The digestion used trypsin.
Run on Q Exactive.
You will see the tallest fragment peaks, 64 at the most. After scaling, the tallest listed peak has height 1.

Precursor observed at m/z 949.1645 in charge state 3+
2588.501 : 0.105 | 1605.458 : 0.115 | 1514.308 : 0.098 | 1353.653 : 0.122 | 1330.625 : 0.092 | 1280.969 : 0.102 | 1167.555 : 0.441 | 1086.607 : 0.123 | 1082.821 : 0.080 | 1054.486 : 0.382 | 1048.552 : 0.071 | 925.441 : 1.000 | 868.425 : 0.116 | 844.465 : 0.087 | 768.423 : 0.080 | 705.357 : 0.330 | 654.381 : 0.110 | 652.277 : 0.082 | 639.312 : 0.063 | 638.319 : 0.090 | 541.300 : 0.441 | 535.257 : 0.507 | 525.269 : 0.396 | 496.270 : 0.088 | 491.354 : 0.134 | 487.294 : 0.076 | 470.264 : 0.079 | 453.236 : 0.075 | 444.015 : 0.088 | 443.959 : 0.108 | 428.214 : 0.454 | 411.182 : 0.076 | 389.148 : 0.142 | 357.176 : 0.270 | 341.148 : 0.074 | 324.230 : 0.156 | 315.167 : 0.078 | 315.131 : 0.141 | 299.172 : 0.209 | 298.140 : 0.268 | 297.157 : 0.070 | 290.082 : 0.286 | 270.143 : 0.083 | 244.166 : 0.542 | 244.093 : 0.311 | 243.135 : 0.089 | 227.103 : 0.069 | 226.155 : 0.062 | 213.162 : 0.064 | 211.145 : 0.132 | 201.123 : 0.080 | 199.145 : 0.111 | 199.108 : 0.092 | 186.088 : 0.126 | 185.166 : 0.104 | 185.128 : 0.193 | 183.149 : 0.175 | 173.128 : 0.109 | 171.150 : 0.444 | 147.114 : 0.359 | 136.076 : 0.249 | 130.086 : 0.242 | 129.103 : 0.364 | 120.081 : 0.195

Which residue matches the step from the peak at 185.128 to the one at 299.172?
The difference is 114.044, which corresponds to asparagine (N), residue mass 114.043.

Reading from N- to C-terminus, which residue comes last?
Lysine (K).

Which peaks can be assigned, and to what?
m/z 129.103: y1-H2O
m/z 130.086: y1-NH3
m/z 136.076: immonium Y
m/z 147.114: y1
m/z 173.128: internal SL-CO
m/z 185.128: b2
m/z 185.166: internal VI-CO
m/z 186.088: internal AN
m/z 199.108: internal PE-CO
m/z 201.123: internal SL
m/z 213.162: internal VI
m/z 227.103: internal PE
m/z 243.135: internal EL
m/z 244.093: internal NE
m/z 290.082: internal C(+57.02)E
m/z 297.157: internal LNS-H2O
m/z 298.140: internal PEA
m/z 299.172: b3
m/z 315.131: internal ANE
m/z 315.167: internal LNS
m/z 341.148: internal NPE
m/z 357.176: internal NEL
m/z 389.148: internal C(+57.02)EV
m/z 411.182: b4-NH3
m/z 428.214: b4
m/z 470.264: internal NELI
m/z 525.269: internal PEALN
m/z 535.257: y4
m/z 541.300: b5
m/z 654.381: b6
m/z 705.357: y6
m/z 768.423: b7
m/z 868.425: y7
m/z 925.441: y8
m/z 1054.486: y9
m/z 1167.555: y10
m/z 1353.653: y12

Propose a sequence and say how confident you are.
IANELINPEALNSLSVIEGYGIC(+57.02)EVK
Probability correct: 99%

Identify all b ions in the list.
b2, b3, b4, b5, b6 and b7.

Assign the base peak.
The ion at m/z 925.441 is y8, corresponding to the last 8 residues (GYGICEVK), charge 1+.